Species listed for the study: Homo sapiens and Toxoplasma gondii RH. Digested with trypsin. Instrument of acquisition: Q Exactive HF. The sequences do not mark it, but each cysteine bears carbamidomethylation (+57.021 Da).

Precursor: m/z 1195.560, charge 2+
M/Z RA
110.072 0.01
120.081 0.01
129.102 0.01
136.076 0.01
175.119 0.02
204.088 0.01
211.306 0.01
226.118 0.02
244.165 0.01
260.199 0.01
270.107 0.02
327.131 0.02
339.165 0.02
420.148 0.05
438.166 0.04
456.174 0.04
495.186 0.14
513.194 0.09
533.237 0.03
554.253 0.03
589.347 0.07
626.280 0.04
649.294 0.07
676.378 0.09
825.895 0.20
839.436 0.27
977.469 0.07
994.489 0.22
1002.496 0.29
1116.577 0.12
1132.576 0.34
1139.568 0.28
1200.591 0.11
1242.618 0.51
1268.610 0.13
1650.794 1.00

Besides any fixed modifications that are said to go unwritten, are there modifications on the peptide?
Yes. What should be reported: cyclisation to pyroglutamate on the N-terminus.

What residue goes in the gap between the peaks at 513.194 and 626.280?
The separation is 113.086, consistent with leucine or isoleucine (L/I) at residue mass 113.084.

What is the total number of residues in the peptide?
Length: 22 residues.

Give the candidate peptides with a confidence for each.
1) [-17.0265]-QGGETGLNPGDIEHYYSPLFGR (prob. 99%)

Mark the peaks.
1650.794	y14
1002.496	y8
1139.568	y9
839.436	y7
825.895	y14 2+
495.186	b6-H2O
1268.610	y10
676.378	y6
513.194	b6
589.347	y5
649.294	PGDIEH internal
438.166	b5-H2O
626.280	b7
456.174	b5
175.119	y1
270.107	PGD internal
120.081	imm F
136.076	imm Y
110.072	imm H

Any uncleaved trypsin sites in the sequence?
Zero missed sites.